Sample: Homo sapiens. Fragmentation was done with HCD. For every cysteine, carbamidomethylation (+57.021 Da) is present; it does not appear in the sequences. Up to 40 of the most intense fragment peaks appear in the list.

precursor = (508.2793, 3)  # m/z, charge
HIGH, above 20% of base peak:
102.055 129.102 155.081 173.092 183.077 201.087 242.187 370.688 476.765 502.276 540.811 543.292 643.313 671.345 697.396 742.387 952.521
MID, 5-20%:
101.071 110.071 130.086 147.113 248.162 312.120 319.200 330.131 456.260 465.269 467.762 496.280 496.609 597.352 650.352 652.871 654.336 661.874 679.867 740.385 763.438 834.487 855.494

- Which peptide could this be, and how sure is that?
  1. EAEIKPLAQSHATK (99%)

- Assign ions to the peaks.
  imm Q at 101.071; a1+ at 102.055; imm H at 110.071; y1-H2O+ at 129.102; y1-NH3+ at 130.086; y1+ at 147.113; a2+ at 173.092; b2-H2O+ at 183.077; b2+ at 201.087; int(IK) at 242.187; y2+ at 248.162; b3-H2O+ at 312.120; y3+ at 319.200; b3+ at 330.131; y4+ at 456.260; y13+++ at 465.269; y9-H2O++ at 467.762; y9++ at 476.765; prec-H2O+++ at 502.276; y10++ at 540.811; y5+ at 543.292; y11++ at 597.352; b6-H2O+ at 650.352; y12-H2O++ at 652.871; y12++ at 661.874; y6+ at 671.345; b13-H2O++ at 679.867; y13++ at 697.396; y7+ at 742.387; b7-H2O+ at 763.438; b8-H2O+ at 834.487; y9+ at 952.521